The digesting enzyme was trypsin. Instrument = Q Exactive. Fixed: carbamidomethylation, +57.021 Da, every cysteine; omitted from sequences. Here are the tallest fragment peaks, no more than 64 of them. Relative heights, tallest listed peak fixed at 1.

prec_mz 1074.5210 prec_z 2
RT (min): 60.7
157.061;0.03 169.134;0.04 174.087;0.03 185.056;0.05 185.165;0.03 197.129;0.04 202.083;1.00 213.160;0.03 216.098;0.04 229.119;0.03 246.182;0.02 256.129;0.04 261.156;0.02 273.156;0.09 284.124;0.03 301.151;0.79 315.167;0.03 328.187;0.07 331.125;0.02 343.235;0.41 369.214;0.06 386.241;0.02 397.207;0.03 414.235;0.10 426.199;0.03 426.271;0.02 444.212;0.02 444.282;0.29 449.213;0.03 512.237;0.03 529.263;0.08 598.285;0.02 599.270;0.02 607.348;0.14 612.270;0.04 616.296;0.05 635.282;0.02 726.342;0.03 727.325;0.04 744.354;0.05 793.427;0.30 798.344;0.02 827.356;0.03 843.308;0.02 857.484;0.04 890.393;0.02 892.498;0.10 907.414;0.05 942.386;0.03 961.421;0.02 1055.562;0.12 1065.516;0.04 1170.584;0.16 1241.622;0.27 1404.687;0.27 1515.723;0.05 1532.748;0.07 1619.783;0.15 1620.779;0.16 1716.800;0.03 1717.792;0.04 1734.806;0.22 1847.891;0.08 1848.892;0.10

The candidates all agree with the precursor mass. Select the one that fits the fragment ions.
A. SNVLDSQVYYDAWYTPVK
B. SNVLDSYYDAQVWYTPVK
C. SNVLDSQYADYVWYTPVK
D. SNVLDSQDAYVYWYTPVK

C.

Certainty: 0.99
Fragment ions: internal PV-CO at 169.134; a2 at 174.087; b2-NH3 at 185.056; internal VL-CO at 185.165; internal PV at 197.129; b2 at 202.083; internal VL at 213.160; internal SQ at 216.098; internal LD at 229.119; y2 at 246.182; a3 at 273.156; b3-NH3 at 284.124; b3 at 301.151; internal VLD at 328.187; internal DSQ at 331.125; y3 at 343.235; a4 at 386.241; b4-NH3 at 397.207; b4 at 414.235; y4-H2O at 426.271; internal LDSQ at 444.212; y4 at 444.282; internal YVW at 449.213; b5-NH3 at 512.237; b5 at 529.263; b6-H2O at 598.285; b6-NH3 at 599.270; y5 at 607.348; b6 at 616.296; b7-H2O at 726.342; b7-NH3 at 727.325; b7 at 744.354; y6 at 793.427; b8-NH3 at 890.393; y7 at 892.498; b8 at 907.414; b9-NH3 at 961.421; y8 at 1055.562; p-H2O++ at 1065.516; y9 at 1170.584; y10 at 1241.622; y11 at 1404.687; y12-NH3 at 1515.723; y12 at 1532.748; y13 at 1619.783; y13 isotope at 1620.779; y14-H2O at 1716.800; y14-NH3 at 1717.792; y14 at 1734.806; y15 at 1847.891; y15 isotope at 1848.892